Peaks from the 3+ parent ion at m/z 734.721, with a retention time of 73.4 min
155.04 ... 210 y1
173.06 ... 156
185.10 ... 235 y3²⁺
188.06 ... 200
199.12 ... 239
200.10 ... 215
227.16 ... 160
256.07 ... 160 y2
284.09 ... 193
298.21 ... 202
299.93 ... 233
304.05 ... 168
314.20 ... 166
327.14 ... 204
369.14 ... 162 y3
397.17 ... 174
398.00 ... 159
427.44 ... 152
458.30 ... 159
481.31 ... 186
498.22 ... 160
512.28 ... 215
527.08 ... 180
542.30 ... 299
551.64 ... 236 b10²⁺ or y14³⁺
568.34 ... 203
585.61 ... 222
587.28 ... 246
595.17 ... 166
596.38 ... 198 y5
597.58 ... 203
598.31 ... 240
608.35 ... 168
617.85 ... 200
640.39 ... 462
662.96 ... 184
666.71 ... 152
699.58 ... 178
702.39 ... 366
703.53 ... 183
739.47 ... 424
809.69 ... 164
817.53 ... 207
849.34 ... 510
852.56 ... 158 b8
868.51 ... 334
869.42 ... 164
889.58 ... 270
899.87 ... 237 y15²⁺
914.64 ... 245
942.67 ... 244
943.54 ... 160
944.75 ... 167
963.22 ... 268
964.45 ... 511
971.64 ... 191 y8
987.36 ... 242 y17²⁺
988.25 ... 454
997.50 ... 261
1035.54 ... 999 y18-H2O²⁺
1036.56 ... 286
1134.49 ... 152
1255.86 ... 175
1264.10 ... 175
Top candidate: NDSSFLSTLHEVYLQVLTK[+8.0142] (medium, 70%)

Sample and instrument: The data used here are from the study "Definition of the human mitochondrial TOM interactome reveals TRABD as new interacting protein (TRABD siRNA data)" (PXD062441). Taxon: Homo sapiens. Conditions of this sample: strain: HEK293 Flp-In T-REx; material: whole cell lysate; medium: SILAC DMEM high glucose with 10% dialyzed FBS; time: 72 h after siRNA transfection; silac mix: TRABD siRNA versus non-targeting siRNA. The digest was prepared with trypsin. Mass spectrometer: Orbitrap Ascend. Fragmentation method: HCD. Low-resolution MS/MS; allow 0.5 m/z on fragment masses.